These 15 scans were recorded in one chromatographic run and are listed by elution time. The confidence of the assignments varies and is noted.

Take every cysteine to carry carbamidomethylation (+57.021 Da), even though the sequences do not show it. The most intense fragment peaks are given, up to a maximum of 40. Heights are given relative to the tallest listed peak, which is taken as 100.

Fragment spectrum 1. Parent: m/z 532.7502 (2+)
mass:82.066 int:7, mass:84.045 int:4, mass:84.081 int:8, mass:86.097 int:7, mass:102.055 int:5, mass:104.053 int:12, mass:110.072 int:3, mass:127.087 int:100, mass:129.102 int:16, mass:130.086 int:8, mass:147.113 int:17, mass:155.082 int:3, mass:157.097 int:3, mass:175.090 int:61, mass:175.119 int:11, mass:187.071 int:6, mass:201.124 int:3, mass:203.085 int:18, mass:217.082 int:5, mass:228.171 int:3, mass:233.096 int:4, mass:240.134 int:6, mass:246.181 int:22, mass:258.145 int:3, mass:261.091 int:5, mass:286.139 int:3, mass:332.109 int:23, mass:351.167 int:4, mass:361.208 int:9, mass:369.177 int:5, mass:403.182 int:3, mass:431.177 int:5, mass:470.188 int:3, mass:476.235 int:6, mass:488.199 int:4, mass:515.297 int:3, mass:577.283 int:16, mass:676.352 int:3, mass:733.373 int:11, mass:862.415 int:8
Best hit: AMEGVTDDVK
Match confidence: 0.99
Runners-up: none
Chemical formula: C43H73N11O18S
Precursor mass error: +0.3 ppm
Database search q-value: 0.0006
Neutral mass: 1063.486 Da
Termini: one end was not made by the enzyme
Peak assignments:
- immonium E-H2O, 84.05
- immonium K-NH3, 84.08
- immonium E, 102.06
- immonium M, 104.05
- y1-H2O, 129.10
- y1-NH3, 130.09
- y1, 147.11
- GV internal, 157.10
- a2, 175.09
- EG internal, 187.07
- VT internal, 201.12
- b2, 203.09
- TD internal, 217.08
- y2-H2O, 228.17
- ME-CO internal, 233.10
- GVT-H2O internal, 240.13
- y2, 246.18
- GVT internal, 258.15
- ME internal, 261.09
- EGV internal, 286.14
- TDD internal, 332.11
- y3, 361.21
- VTDD internal, 431.18
- y4, 476.24
- y5, 577.28
- y6, 676.35
- y7, 733.37
- y8, 862.42

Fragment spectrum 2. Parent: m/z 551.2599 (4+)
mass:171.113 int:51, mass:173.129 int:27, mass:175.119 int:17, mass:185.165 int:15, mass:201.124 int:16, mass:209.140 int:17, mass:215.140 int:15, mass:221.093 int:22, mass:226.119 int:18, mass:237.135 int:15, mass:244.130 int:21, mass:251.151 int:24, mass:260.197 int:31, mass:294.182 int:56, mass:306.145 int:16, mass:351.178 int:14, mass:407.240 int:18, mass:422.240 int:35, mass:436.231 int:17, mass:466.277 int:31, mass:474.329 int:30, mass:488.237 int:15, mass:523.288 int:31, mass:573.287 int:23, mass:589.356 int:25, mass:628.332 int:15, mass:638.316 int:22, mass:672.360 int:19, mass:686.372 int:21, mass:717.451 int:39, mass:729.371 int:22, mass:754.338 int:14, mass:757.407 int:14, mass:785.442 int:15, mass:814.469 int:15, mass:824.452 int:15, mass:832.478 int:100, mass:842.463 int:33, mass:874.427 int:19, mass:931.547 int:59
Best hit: YGVIHVNHHENFDDTGAFK with an M+2 precursor
Match confidence: 0.50
Runners-up: YGVIHVNHHEN[Deamidated]FDDTGAFK with an M+1 precursor [0.20]; YGVIHVN[Deamidated]HHENFDDTGAFK with an M+1 precursor [0.20]
The extra dalton could be deamidation or an isotope peak.
Neutral mass: 2201.010 Da (M+2 peak)
Peak assignments, assuming the first:
- b2, 221.09
- y2, 294.18
- y4, 422.24
- y5, 523.29
- y6, 638.32

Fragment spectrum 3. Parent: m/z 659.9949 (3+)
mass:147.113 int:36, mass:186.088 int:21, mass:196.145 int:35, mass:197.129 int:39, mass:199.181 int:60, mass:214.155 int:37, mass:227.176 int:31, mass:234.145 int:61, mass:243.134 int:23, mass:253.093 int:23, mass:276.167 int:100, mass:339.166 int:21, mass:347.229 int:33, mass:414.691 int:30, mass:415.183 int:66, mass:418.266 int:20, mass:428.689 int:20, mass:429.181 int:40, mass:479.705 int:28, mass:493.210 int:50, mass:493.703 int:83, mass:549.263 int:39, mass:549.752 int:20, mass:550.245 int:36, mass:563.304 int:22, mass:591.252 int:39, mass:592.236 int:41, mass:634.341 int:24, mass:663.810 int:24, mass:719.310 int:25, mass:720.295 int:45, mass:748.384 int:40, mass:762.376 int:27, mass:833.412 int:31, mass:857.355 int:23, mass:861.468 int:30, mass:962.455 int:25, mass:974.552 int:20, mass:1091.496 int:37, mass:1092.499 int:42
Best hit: QIDHDQHELLNASELSK with an M+1 precursor
Match confidence: 0.99
Runners-up: none
Chemical formula: C83H133N25O31
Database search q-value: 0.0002
Neutral mass: 1976.963 Da (M+1 peak)
Peak assignments:
- y1, 147.11
- NA internal, 186.09
- LL-CO internal, 199.18
- a2, 214.16
- LL internal, 227.18
- y2, 234.15
- EL internal, 243.13
- DH internal, 253.09
- b3-H2O, 339.17
- y3, 347.23
- b7-H2O++, 428.69
- b7-NH3++, 429.18
- b8-H2O++, 493.21
- b8-NH3++, 493.70
- b9-H2O++, 549.75
- b9-NH3++, 550.25
- y5, 563.30
- b5-H2O, 591.25
- b5-NH3, 592.24
- y6, 634.34
- b11-NH3++, 663.81
- b6-H2O, 719.31
- b6-NH3, 720.30
- y7, 748.38
- b7-NH3, 857.36
- y8, 861.47
- y9, 974.55

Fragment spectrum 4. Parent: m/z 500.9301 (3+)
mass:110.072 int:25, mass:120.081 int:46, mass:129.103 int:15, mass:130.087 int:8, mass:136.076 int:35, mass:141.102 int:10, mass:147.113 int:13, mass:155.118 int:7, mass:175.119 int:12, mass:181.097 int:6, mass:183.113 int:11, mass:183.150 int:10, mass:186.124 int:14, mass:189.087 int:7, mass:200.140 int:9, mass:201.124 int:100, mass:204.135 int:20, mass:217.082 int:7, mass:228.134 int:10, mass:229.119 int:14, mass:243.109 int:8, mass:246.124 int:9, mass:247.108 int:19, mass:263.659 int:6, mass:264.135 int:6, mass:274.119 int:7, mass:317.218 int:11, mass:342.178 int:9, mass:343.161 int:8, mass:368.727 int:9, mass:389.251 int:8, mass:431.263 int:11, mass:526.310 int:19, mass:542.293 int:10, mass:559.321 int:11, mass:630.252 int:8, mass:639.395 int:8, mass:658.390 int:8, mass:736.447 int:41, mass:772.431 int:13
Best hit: QYSEGTVPLHTLR
Match confidence: 0.90
Runners-up: none
Chemical formula: C66H105N19O21
Precursor mass error: -3.2 ppm
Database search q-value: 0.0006
Neutral mass: 1499.768 Da
Termini: one end was not made by the enzyme
Peak assignments:
- immonium H, 110.07
- immonium Y, 136.08
- y1, 175.12
- y3-H2O++, 186.12
- y4++, 263.66
- a2, 264.14
- b2-H2O, 274.12
- y6++, 368.73
- y3, 389.25
- y4, 526.31
- y5, 639.40
- y6, 736.45

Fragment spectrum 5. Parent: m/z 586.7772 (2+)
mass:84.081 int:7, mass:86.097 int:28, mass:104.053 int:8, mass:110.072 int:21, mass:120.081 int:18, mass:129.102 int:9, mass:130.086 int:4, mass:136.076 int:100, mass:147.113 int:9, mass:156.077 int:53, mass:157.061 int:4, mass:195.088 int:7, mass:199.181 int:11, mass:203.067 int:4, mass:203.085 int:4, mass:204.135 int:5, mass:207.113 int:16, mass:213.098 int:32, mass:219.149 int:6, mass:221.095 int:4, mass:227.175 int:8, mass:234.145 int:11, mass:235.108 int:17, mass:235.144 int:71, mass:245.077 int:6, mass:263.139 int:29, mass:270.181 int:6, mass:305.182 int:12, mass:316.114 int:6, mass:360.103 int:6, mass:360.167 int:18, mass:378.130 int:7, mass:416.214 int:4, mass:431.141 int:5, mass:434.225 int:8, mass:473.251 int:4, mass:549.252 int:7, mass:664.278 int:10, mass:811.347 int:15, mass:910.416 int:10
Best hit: VYVFDDEASK
Match confidence: 0.99
Runners-up: none
Chemical formula: C53H77N11O19
Precursor mass error: +0.1 ppm
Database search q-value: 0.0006
Neutral mass: 1171.540 Da
Termini: one end was not made by the enzyme
Peak assignments:
- immonium K-NH3, 84.08
- immonium F, 120.08
- y1-H2O, 129.10
- y1-NH3, 130.09
- immonium Y, 136.08
- y1, 147.11
- y2, 234.15
- a2, 235.14
- DE internal, 245.08
- b2, 263.14
- y3, 305.18
- DEA internal, 316.11
- DDE internal, 360.10
- FDD internal, 378.13
- y4-H2O, 416.21
- DDEA internal, 431.14
- y4, 434.23
- y5, 549.25
- y6, 664.28
- y7, 811.35
- y8, 910.42

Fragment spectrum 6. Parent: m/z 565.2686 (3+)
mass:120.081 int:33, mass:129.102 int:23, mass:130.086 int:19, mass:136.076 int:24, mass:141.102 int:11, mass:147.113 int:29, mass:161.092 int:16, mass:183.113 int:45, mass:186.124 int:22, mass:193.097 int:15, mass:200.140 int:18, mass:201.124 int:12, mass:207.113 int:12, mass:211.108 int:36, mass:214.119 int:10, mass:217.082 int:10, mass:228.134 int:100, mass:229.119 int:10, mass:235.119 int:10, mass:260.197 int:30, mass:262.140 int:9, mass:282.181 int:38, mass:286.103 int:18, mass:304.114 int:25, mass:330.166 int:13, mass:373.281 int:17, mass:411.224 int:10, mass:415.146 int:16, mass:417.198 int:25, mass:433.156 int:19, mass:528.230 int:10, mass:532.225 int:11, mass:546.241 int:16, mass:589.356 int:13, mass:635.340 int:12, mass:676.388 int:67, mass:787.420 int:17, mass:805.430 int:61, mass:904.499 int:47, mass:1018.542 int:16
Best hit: TSFENVEHNPYLDK with an M+1 precursor
Match confidence: 0.60
Runners-up: none
Neutral mass: 1692.784 Da (M+1 peak)
Peak assignments:
- immonium F, 120.08
- y1-H2O, 129.10
- y1-NH3, 130.09
- immonium Y, 136.08
- y1, 147.11
- a2, 161.09
- y2, 262.14
- y5, 635.34

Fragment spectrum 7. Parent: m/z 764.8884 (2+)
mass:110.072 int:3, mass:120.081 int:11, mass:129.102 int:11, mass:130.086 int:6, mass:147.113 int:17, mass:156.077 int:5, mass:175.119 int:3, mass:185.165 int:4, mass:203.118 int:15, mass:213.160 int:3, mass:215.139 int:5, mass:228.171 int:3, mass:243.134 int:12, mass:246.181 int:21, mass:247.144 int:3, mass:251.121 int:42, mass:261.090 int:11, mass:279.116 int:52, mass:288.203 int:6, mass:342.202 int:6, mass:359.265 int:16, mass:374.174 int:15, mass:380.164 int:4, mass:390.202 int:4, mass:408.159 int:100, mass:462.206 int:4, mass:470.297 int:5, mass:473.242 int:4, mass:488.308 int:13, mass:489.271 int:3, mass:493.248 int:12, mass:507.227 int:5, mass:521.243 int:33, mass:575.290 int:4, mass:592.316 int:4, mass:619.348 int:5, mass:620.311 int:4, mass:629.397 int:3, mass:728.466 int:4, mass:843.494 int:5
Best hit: DPNDDKDVIVEIR with an M+1 precursor
Match confidence: 0.80
Runners-up: none
Neutral mass: 1527.762 Da (M+1 peak)
Peak assignments:
- y1, 175.12
- y2, 288.20
- y10-H2O++, 592.32
- y5, 629.40
- y6, 728.47
- y7, 843.49

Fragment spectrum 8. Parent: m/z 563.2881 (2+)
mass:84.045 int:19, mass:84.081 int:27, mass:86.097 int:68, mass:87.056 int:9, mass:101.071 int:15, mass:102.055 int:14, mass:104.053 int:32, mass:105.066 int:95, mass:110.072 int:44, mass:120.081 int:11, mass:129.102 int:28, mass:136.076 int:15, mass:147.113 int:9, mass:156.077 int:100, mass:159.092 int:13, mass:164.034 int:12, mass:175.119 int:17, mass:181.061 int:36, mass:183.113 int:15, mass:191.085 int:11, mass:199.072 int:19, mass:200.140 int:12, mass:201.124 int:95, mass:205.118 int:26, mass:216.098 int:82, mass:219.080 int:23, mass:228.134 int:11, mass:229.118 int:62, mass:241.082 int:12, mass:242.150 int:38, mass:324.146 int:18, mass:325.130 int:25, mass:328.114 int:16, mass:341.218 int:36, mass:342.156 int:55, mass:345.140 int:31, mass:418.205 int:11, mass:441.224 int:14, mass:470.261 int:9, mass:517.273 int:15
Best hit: SQEVIQVWH
Match confidence: 0.98
Runners-up: none
Chemical formula: C51H76N14O15
Precursor mass error: +0.2 ppm
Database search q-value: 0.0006
Neutral mass: 1124.562 Da
Termini: one end was not made by the enzyme
Peak assignments:
- immonium E-H2O, 84.05
- immonium L/I, 86.10
- immonium Q, 101.07
- immonium E, 102.06
- immonium H, 110.07
- y1, 156.08
- immonium W, 159.09
- b2-NH3, 199.07
- b2, 216.10
- y2-H2O, 324.15
- b3-NH3, 328.11
- VIQ internal, 341.22
- y2, 342.16
- b3, 345.14
- y3, 441.22
- QEVI internal, 470.26

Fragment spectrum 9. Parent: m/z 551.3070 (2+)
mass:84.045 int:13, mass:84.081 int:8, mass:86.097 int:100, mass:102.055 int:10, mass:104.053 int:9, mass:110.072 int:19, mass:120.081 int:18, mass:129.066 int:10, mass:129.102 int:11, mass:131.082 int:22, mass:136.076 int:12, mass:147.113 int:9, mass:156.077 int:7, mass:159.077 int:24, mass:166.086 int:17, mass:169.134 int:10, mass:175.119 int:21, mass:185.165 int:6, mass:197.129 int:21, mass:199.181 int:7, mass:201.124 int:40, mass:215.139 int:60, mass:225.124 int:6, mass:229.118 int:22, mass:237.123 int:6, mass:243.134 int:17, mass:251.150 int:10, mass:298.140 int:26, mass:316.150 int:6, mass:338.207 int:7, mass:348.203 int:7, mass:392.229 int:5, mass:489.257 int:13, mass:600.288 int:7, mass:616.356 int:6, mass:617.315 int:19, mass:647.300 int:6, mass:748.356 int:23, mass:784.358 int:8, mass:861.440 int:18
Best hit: SAVDLPIHLH
Match confidence: 0.30
Runners-up: none
Neutral mass: 1100.599 Da
Peak assignments:
- immonium L/I, 86.10
- immonium H, 110.07
- a2, 131.08
- y1, 156.08
- b2, 159.08
- y2-H2O, 251.15
- PIH internal, 348.20
- y5, 616.36

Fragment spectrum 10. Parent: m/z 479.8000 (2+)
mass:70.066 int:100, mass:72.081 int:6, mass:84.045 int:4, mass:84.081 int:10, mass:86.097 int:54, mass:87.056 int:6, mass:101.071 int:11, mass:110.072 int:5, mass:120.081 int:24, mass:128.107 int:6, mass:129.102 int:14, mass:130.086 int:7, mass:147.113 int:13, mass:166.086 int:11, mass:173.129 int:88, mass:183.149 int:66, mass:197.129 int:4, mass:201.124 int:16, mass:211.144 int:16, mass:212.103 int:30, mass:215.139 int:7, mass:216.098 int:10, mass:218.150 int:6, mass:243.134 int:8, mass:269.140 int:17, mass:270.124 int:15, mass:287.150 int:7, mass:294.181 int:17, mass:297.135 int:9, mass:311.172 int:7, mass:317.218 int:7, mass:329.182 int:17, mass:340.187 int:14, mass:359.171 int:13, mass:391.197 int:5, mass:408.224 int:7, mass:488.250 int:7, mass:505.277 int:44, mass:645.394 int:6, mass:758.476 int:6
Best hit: SILSQIVAK
Match confidence: 0.85
Runners-up: none
Chemical formula: C43H79N11O13
Precursor mass error: -0.5 ppm
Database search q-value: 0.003
Neutral mass: 957.585 Da
Termini: one end was not made by the enzyme
Peak assignments:
- immonium V, 72.08
- immonium Q-NH3, 84.05
- immonium K-NH3, 84.08
- immonium L/I, 86.10
- immonium Q, 101.07
- y1-H2O, 129.10
- y1-NH3, 130.09
- y1, 147.11
- a2, 173.13
- b2, 201.12
- y2, 218.15
- LSQ-H2O internal, 311.17
- y3, 317.22
- LSQ internal, 329.18
- y6, 645.39
- y7, 758.48

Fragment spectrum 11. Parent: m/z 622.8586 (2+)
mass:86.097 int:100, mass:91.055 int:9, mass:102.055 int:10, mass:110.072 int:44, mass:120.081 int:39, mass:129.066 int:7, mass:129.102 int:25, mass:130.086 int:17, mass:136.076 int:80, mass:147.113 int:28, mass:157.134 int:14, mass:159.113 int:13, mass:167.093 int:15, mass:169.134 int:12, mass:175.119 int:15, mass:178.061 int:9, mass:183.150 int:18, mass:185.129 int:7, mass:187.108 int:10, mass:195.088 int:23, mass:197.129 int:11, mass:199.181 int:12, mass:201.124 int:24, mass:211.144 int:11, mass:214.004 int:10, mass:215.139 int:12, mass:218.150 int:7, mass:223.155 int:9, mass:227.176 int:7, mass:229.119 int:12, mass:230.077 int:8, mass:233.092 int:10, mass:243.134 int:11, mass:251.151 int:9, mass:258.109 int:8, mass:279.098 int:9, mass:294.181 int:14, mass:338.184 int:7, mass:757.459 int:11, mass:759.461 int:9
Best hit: SSTPLSLLEVAK
Match confidence: 0.75
Runners-up: none
Neutral mass: 1243.703 Da
Peak assignments:
- immonium L/I, 86.10
- immonium E, 102.06
- y1-H2O, 129.10
- y1-NH3, 130.09
- y1, 147.11
- y2-NH3, 201.12
- y2, 218.15
- b3-H2O, 258.11
- y7, 759.46

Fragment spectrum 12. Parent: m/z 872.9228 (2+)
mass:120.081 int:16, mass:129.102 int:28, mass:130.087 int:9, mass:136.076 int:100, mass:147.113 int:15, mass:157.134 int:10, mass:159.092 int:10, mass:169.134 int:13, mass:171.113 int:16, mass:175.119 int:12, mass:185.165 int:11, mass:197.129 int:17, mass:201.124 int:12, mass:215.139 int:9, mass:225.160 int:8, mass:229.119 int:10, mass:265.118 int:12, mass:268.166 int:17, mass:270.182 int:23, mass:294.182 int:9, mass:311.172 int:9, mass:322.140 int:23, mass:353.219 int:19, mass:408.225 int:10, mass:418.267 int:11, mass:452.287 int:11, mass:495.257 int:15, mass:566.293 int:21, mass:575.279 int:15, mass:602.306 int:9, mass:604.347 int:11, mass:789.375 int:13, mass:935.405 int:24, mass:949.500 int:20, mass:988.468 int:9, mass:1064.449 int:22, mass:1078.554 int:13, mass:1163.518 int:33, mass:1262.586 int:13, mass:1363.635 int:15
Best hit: SAYMNVDLNAVASNFK with an M+1 precursor
Match confidence: 0.90
Runners-up: none
Chemical formula: C76H118N20O25S
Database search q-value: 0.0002
Neutral mass: 1743.831 Da (M+1 peak)
Peak assignments:
- immonium F, 120.08
- y1-H2O, 129.10
- y1-NH3, 130.09
- immonium Y, 136.08
- y1, 147.11
- y2, 294.18
- b3, 322.14
- y3, 408.23
- y4, 495.26
- y5, 566.29
- y10, 1078.55

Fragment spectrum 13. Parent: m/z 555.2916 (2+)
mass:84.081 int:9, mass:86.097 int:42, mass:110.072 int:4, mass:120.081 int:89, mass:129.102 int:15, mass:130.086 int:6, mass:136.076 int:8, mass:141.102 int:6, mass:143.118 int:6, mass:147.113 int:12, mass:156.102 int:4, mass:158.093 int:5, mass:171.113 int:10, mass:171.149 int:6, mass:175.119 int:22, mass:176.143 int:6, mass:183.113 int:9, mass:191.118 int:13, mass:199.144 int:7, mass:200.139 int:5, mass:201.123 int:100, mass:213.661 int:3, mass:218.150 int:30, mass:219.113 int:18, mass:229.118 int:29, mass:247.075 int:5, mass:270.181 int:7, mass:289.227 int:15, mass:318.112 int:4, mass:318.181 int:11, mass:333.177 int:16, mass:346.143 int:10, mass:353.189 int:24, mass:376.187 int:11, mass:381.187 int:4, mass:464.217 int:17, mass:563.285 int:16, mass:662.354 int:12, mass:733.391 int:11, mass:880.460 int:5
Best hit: DLFAVVMDAK with an M+1 precursor
Match confidence: 0.99
Runners-up: none
Chemical formula: C50H81N11O15S
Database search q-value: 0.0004
Neutral mass: 1108.569 Da (M+1 peak)
Peak assignments:
- immonium K-NH3, 84.08
- immonium L/I, 86.10
- immonium F, 120.08
- y1-H2O, 129.10
- y1-NH3, 130.09
- AV-CO internal, 143.12
- y1, 147.11
- AV internal, 171.11
- VV-CO internal, 171.15
- FA-CO internal, 191.12
- VV internal, 199.14
- y2-H2O, 200.14
- a2, 201.12
- y2, 218.15
- FA internal, 219.11
- b2, 229.12
- MD internal, 247.08
- AVV internal, 270.18
- MDA internal, 318.11
- FAV internal, 318.18
- y3, 333.18
- VMD internal, 346.14
- b3, 376.19
- y4, 464.22
- y5, 563.29
- y6, 662.35
- y7, 733.39
- y8, 880.46

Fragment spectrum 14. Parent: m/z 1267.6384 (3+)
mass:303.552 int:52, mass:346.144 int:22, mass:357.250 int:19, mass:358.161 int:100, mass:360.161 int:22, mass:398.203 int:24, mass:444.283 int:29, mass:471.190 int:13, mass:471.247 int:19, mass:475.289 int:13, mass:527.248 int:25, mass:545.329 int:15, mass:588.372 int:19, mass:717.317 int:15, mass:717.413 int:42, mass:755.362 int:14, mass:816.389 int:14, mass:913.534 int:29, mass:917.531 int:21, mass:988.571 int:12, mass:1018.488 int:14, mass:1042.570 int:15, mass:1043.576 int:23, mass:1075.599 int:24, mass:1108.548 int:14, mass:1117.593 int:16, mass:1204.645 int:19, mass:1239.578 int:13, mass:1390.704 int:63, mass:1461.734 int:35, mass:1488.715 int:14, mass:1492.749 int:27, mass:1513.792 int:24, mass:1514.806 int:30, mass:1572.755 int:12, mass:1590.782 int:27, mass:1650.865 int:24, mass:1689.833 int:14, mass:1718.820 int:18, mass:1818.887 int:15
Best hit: IDEIMN[Deamidated]VLESNANSEVFELHGSVIDEPVEIQSIK with an M+2 precursor
Match confidence: 0.60
Runners-up: IDEIMNVLESNANSEVFELHGSVIDEPVEIQSIK with an M+3 precursor [0.20]
The extra dalton could be deamidation or an isotope peak.
Neutral mass: 3799.893 Da (M+2 peak)
Peak assignments, assuming the first:
- MN[Deamidated]V internal, 346.14
- b3, 358.16
- IMN[Deamidated] internal, 360.16
- b4, 471.25
- y4, 475.29
- y5, 588.37
- b6, 717.32
- y6, 717.41
- b7, 816.39
- y8, 913.53
- y9, 1042.57
- y9 isotope, 1043.58
- y14, 1513.79
- y14 isotope, 1514.81
- y29-NH3++, 1590.78
- y15, 1650.87

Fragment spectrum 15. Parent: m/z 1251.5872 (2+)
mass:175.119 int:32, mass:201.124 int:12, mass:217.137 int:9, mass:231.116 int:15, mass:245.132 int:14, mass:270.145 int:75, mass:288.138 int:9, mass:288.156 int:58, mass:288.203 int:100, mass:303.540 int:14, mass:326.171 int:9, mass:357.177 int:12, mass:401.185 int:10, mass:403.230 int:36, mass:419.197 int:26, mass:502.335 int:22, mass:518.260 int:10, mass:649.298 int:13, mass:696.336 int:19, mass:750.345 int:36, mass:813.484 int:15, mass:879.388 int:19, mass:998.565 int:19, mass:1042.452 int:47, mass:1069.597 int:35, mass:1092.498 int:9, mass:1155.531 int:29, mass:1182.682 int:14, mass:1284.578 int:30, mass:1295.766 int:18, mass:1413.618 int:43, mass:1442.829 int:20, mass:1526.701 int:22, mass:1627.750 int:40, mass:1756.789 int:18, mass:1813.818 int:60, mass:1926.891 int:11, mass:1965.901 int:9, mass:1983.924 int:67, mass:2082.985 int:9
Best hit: SSIMVGLGETIEEIYETMDDLR with an M+1 precursor
Match confidence: 0.90
Runners-up: none
Chemical formula: C106H173N25O40S2
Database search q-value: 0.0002
Neutral mass: 2501.160 Da (M+1 peak)
Peak assignments:
- y1, 175.12
- SI internal, 201.12
- IM-CO internal, 217.14
- MV internal, 231.12
- IM internal, 245.13
- b3-H2O, 270.15
- MVG internal, 288.14
- b3, 288.16
- y2, 288.20
- GLGE internal, 357.18
- b4-H2O, 401.19
- y3, 403.23
- b4, 419.20
- b5, 518.26
- y5, 649.30
- y6, 750.35
- y7, 879.39
- y8, 1042.45
- y9, 1155.53
- y10, 1284.58
- y11, 1413.62
- y12, 1526.70
- y13, 1627.75
- y14, 1756.79
- y15, 1813.82
- y16, 1926.89
- b18-H2O, 1965.90
- b18, 1983.92
- y18, 2082.99

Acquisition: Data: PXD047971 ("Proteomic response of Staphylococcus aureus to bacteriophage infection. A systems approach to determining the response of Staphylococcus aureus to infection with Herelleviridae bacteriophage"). The specimen is from Staphylococcus aureus. Cells were lysed with lysostaphin and deoxycholate, reduced with TCEP, alkylated with chloroacetamide, precipitated with chloroform-methanol, digested with trypsin and desalted on C18. Analysis was by nanoLC reversed-phase C18 on a Q Exactive HF-X with nano-ESI. Protein cleavage by trypsin.